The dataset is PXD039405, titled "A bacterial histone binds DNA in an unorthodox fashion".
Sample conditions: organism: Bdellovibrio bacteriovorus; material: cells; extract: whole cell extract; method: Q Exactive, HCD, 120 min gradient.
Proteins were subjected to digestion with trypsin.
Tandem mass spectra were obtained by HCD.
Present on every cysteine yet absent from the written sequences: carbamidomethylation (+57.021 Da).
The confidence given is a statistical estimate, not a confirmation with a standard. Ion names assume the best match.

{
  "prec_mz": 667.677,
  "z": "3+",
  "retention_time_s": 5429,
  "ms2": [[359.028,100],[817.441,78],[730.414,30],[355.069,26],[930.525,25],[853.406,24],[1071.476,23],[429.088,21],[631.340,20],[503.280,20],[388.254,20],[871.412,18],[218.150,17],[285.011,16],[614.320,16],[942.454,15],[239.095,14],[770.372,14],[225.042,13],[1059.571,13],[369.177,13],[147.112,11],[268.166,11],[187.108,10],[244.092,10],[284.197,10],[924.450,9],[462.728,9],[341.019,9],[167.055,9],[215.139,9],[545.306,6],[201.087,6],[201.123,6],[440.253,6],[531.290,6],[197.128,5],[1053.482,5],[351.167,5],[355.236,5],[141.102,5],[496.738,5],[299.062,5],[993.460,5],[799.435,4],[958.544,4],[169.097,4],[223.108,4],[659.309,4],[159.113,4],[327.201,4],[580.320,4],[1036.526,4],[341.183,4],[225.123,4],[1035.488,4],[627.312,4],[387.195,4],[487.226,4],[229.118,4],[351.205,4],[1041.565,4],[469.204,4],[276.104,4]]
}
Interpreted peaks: 147.112 is y1 | 218.150 is y2 | 388.254 is y4 | 503.280 is y5 | 631.340 is y6 | 730.414 is y7 | 817.441 is y8 | 930.525 is y9 | 1059.571 is y10 | 169.097 is b2 | 268.166 is b3 | 440.253 is b5 | 770.372 is b9 | 871.412 is b10 | 942.454 is b11 | 1071.476 is b12 | 201.123 is y2-NH3 | 614.320 is y6-NH3 | 799.435 is y8-H2O | 1041.565 is y10-H2O | 853.406 is b10-H2O | 924.450 is b11-H2O | 1053.482 is b12-H2O | 141.102 is a2 | 159.113 is internal SV-CO | 187.108 is internal SV | 197.128 is internal PV | 201.087 is internal AE | 244.092 is internal QD
Top hit: APVATSAGDTAEISVQDGIAK (0.99)
Modified residues: none
Calculated mass: 2000.0062 Da
Bonds covered: 14 of 20
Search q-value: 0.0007
Taxon: Bdellovibrio bacteriovorus
Precursor neutral mass: 2000.009 Da
Order taken from the database: A1-P2, A4-T5, S6-D9, G18-I19